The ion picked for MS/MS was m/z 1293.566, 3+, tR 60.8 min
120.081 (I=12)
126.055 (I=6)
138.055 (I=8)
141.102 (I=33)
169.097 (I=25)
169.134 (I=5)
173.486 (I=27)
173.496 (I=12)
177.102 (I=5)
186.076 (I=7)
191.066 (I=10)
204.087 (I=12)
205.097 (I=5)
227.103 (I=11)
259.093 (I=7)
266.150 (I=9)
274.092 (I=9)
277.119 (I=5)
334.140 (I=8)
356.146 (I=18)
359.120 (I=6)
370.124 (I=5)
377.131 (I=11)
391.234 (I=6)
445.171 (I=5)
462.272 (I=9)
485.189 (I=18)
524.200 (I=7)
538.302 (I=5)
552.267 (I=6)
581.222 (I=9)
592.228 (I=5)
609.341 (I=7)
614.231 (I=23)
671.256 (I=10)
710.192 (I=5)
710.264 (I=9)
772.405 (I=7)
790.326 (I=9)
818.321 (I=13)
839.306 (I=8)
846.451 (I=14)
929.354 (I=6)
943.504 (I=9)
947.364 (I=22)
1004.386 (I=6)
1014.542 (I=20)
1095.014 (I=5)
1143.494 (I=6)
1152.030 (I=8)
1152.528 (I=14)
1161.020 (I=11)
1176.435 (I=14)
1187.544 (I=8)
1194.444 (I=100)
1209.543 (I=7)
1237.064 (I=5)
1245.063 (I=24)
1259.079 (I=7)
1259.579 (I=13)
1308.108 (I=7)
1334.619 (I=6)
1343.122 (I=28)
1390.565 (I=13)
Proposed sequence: APPPVFYNKPPEIDITC(cys)WDADPVPEEEEGFEGGD
Confidence in the match: 35%
Precursor neutral mass: 3877.676 Da
Interpreted peaks: Imm-F at 120.08, a2 at 141.10, b2 at 169.10, internal GF-CO at 177.10, y2 at 191.07, internal GF at 205.10, internal PE at 227.10, internal EE at 259.09, b3 at 266.15, internal FE at 277.12, internal EGF at 334.14, internal PEE at 356.15, y4-H2O at 359.12, y4 at 377.13, internal PPPV at 391.23, b5 at 462.27, internal PEEE at 485.19, y5 at 524.20, internal PPPVF at 538.30, internal PPEID at 552.27, y6 at 581.22, b6 at 609.34, internal PEEEE at 614.23, internal PEEEEG at 671.26, y7 at 710.26, b7 at 772.41, y8 at 839.31, b9 at 1014.54, b19 2+ at 1152.03, b19 2+ isotope at 1152.53, y11-H2O at 1176.44, b20 2+ at 1187.54, y11 at 1194.44, b21 2+ at 1245.06, b23-NH3 2+ at 1334.62, b23 2+ at 1343.12, y13 at 1390.57

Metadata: Material from Homo sapiens was analysed. Conditions of this sample: strain: SH-SY5Y; material: conditioned culture medium (secretome); genotype: wild type; medium: serum-free RPMI. The digestion used trypsin. MS instrument: Orbitrap Fusion | fragmentation: HCD.